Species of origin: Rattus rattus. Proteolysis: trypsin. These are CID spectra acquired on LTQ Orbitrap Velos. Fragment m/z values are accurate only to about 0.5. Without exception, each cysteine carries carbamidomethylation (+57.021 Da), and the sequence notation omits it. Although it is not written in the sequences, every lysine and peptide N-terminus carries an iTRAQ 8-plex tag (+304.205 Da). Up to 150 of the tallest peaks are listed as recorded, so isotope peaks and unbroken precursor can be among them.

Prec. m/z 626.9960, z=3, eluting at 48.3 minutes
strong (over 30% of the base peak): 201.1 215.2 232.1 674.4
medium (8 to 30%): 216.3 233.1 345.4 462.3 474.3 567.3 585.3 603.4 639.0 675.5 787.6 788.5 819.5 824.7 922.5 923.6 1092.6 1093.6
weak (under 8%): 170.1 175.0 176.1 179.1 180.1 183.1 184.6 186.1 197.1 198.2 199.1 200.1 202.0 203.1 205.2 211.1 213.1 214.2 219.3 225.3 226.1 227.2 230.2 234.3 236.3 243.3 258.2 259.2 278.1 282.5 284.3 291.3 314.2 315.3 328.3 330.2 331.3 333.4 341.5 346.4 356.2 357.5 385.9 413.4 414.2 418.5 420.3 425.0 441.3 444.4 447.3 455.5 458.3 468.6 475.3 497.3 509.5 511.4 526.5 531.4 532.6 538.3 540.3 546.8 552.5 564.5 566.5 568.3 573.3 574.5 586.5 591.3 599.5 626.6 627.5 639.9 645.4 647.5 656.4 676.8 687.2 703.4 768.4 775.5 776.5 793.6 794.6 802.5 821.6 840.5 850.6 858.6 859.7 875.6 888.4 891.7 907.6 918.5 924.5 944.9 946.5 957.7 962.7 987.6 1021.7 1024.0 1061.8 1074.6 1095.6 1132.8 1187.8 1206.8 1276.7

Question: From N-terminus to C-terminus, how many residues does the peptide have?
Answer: Number of residues: 14.

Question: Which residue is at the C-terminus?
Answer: It is arginine (R).

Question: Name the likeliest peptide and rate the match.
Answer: DFPEEVAIAEELGR - secure

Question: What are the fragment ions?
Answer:
214.2 → y2-H2O
215.2 → y2-NH3
232.1 → y2
345.4 → y3
420.3 → b1
474.3 → y4
475.3 → y4 isotope
546.8 → b7++
567.3 → b2
568.3 → b2 isotope
585.3 → y5-H2O
586.5 → y5-H2O isotope
603.4 → y5 or b8++
639.0 → b9++
656.4 → y6-H2O
674.4 → y6
675.5 → y6 isotope
703.4 → b10++
787.6 → y7
788.5 → y7 isotope
824.7 → b12++
858.6 → y8
922.5 → b5
1021.7 → b6
1092.6 → b7
1093.6 → b7 isotope
1276.7 → b9

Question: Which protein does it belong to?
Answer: Pro-glucagon (Gcg, P06883, Rattus norvegicus), residues 131 to 144.

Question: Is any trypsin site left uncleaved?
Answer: Missed cleavages: none.